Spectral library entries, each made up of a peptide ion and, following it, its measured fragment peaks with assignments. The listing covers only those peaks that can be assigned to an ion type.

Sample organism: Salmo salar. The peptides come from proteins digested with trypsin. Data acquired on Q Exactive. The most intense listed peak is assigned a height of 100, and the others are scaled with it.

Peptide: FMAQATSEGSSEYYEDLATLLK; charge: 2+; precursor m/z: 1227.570
200.103 | 56.5% [internal AQ]
251.121 | 86.7% [a2]
279.116 | 100.0% [b2]
293.113 | 44.8% [internal EY]
331.142 | 43.1% [internal MAQ]
350.153 | 48.8% [b3]
402.178 | 13.1% [internal MAQA]
461.183 | 10.4% [b4-NH3]
474.327 | 48.3% [y4]
478.212 | 13.1% [b4]
545.365 | 37.4% [y5]
549.248 | 16.4% [b5]
658.446 | 53.7% [y6]
773.474 | 16.9% [y7]
902.520 | 17.0% [y8]
1065.564 | 35.5% [y9]
1444.703 | 13.9% [y12]
1588.770 | 59.3% [y14]
1717.802 | 17.1% [y15]
1804.834 | 18.4% [y16]
1905.879 | 15.7% [y17]
Conf.: 99%